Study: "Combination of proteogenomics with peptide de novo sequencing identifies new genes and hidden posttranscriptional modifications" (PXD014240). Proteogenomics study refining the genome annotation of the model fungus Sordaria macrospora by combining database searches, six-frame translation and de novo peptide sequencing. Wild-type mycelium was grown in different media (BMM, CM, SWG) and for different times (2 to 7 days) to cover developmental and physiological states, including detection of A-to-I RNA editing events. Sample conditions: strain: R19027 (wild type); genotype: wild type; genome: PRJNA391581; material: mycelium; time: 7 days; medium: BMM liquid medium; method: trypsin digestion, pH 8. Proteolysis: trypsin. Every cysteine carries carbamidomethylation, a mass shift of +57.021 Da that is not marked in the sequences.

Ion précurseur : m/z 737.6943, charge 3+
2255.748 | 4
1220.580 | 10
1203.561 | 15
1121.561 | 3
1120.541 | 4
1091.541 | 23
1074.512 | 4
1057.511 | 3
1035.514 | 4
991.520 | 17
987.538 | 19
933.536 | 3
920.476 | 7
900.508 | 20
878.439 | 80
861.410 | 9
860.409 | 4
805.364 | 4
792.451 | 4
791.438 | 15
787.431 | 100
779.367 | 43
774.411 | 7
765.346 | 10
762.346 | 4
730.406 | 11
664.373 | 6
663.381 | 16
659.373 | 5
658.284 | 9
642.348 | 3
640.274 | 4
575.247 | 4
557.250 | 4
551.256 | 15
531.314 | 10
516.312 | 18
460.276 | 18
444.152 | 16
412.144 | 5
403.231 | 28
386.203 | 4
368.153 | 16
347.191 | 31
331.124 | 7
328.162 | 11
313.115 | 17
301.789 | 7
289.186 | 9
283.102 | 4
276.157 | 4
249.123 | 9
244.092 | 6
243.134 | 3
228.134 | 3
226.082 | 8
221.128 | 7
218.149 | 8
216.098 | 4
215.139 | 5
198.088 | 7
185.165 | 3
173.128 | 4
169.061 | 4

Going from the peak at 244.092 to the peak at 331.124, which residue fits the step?
The two peaks differ by 87.032; this matches serine (S), residue mass 87.032.

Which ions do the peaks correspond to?
216.10 -> a2, 226.08 -> b2-18, 244.09 -> b2, 276.16 -> y2, 313.12 -> b3-18, 328.16 -> internal-GAQA, 331.12 -> b3, 347.19 -> y3, 386.20 -> internal-QSLG, 444.15 -> b4-18, 460.28 -> y4, 531.31 -> y5, 575.25 -> b5, 642.35 -> y6-17, 658.28 -> b6-18, 659.37 -> y6, 730.41 -> y7, 787.43 -> y8, 805.36 -> b7-18, 900.51 -> y9, 987.54 -> y10

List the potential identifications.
{"ENSMLTFEGSQSLGAQAIAEK": 0.99}
Probably co-isolated: LGEHNIDVLEGNEQFINAAK, charge 3, m/z 737.71; its peaks: 218.15 -> y2, 289.19 -> y3, 403.23 -> y4, 516.31 -> y5, 551.26 -> b5, 663.38 -> y6, 779.37 -> b7, 791.44 -> y7, 878.44 -> b8, 920.48 -> y8, 991.52 -> b9, 1091.54 -> y10, 1220.58 -> y11